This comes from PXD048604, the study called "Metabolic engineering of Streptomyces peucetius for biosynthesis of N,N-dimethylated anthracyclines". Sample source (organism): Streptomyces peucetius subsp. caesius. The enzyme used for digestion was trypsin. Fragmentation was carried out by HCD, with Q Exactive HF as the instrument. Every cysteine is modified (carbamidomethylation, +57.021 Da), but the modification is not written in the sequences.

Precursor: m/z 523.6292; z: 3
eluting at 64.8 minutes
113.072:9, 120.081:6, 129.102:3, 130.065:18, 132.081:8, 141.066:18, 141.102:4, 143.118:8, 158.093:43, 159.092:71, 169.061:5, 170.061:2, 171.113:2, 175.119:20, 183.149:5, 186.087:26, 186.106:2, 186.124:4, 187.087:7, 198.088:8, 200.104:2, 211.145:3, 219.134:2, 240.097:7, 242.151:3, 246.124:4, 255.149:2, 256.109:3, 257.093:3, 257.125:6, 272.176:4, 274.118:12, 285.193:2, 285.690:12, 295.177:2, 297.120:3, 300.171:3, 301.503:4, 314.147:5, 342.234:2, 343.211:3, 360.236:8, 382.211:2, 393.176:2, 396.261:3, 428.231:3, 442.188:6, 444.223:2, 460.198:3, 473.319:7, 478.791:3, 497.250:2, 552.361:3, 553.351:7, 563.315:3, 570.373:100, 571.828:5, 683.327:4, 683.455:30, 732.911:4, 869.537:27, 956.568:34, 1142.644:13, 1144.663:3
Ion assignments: {"y1+": 175.119, "y3+": 360.236, "y4+": 473.319, "y5+": 570.373, "y5++": 285.690, "y6+": 683.455, "y6++": 342.234, "y7+": 869.537, "y8+": 956.568, "y8++": 478.791, "y9+": 1142.644, "y9++": 571.828, "b2+": 186.087, "b3+": 257.125, "b4+": 314.147, "y3-NH3+": 343.211, "y5-NH3+": 553.351, "y9-NH3++": 563.315, "b2-NH3+": 169.061, "b3-NH3+": 240.097, "b4-NH3+": 297.120, "a2+": 158.093, "int. GI-CO": 143.118, "int. GI": 171.113, "int. LP-CO": 183.149, "int. GK": 186.124, "int. AAG": 200.104, "int. LP": 211.145, "int. AGI": 242.151, "int. WS-CO": 246.124, "int. WS-H2O": 256.109, "int. IW-CO": 272.176, "int. WS": 274.118, "int. IW": 300.171, "int. PLGK": 396.261, "int. AGIW": 428.231, "int. WSW-H2O": 442.188, "int. GIWS": 444.223, "int. WSW": 460.198, "immonium W": 159.092}
First choice: NAAGIWSWLPLGKR
Assignment confidence: confident, 99%
Close rivals: nothing close
Modified residues: none
Formula: C74H113N21O17
Calculated monoisotopic mass: 1567.8623 Da
Explained intensity: 81%
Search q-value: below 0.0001
From protein: Proline--tRNA ligase (proS, A0ABY6IFW4)
Species: Streptomyces peucetius
Measured neutral mass: 1567.866 Da
Order not shown by the fragments: N1-A2, G12-K13